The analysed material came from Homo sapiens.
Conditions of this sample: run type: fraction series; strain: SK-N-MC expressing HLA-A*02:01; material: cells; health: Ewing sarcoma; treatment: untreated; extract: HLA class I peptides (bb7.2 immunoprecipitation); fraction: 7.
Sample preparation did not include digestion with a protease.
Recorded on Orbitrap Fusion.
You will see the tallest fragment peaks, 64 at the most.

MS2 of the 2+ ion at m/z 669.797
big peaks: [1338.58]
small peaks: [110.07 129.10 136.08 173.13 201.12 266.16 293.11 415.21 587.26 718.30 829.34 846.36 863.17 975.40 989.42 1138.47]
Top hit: SLYEQMGDHKM [99%]
Mods: none
Chemical formula: C56H87N15O19S2
Monoisotopic mass: 1337.5744 Da
Backbone bonds with an ion: 6 of 10
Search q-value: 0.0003
Organism: Homo sapiens
Annotation:
* 1338.58 = precursor+
* 1138.47 = y9+
* 173.13 = a2+
* 136.08 = Y immonium
* 975.40 = y8+
* 110.07 = H immonium
* 718.30 = y6+
* 829.34 = y7-NH3+
* 415.21 = y3+
* 201.12 = b2+
* 587.26 = y5+
* 846.36 = y7+